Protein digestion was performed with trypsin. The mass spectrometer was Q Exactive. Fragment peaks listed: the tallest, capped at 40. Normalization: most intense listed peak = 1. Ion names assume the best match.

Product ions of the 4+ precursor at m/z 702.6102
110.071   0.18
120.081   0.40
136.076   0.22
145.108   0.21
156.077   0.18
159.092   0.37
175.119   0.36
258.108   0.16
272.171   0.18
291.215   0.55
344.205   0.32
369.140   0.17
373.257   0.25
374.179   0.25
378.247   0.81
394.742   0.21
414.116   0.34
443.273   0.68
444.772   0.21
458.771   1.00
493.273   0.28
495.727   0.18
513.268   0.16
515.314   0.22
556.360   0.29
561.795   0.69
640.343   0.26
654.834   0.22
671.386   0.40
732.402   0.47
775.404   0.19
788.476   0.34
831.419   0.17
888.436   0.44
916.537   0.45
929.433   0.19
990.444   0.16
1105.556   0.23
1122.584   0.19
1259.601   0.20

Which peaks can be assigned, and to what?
{"y1 +R": 175.119, "y2 +P": 272.171, "y8²⁺": 513.268, "y9 +P": 1122.584, "y9²⁺": 561.795, "y10²⁺ +W": 654.834, "y12²⁺ +QL": 775.404, "b2 +[+144.1021]-AQ": 344.205, "b3 +V": 443.273, "b4 +L": 556.360, "b5 +D": 671.386, "b6 +C[+57.0215]": 831.419, "b7 +G": 888.436, "y9-NH3": 1105.556, "immonium H": 110.071, "immonium W": 159.092, "intact tag": 145.108}

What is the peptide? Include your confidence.
[+144.1021]-AQVLDC[+57.0215]GLQEQLWPHMESLRPR
Confidence: near certain

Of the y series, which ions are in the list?
y1, y2, y8, y9, y10 and y12.

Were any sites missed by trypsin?
None present.

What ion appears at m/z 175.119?
The peak at m/z 175.119 is the ion y1, which here means the last residue (R), charge 1+.